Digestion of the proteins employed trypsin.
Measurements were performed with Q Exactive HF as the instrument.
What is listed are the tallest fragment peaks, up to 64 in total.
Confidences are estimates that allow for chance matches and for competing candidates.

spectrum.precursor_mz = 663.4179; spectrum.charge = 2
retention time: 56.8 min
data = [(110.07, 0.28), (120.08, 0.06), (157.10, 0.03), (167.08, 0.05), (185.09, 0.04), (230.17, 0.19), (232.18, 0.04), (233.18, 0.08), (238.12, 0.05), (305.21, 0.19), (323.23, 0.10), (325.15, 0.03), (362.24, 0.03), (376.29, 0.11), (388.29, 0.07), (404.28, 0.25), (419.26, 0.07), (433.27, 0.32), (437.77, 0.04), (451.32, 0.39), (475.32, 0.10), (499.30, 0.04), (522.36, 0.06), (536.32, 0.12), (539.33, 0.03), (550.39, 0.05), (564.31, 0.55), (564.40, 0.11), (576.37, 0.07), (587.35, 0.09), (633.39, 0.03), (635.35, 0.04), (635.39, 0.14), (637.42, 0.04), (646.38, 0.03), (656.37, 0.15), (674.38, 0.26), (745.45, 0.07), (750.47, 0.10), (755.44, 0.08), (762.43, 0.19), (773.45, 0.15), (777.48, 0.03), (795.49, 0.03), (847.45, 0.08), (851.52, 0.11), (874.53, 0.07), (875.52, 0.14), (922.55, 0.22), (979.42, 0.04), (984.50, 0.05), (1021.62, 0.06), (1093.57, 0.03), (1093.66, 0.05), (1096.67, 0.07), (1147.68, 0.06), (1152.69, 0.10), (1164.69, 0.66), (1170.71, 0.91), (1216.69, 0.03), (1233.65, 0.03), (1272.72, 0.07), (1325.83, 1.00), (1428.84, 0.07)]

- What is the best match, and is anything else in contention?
  (+304.21)-VATGELK(+304.21) (99%)

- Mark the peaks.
  - 451.32: y1
- 564.40: y2
- 750.47: y4
- 851.52: y5
- 922.55: y6
- 404.28: b1
- 475.32: b2
- 576.37: b3
- 633.39: b4
- 762.43: b5
- 875.52: b6
- 376.29: a1
- 1325.83: prec
- 305.21: cleaved tag

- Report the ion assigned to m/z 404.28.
  m/z 404.28: b1, the first residue (V), charge 1+.

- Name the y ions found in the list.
  y1, y2, y4, y5 and y6.

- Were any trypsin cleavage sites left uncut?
  No, none.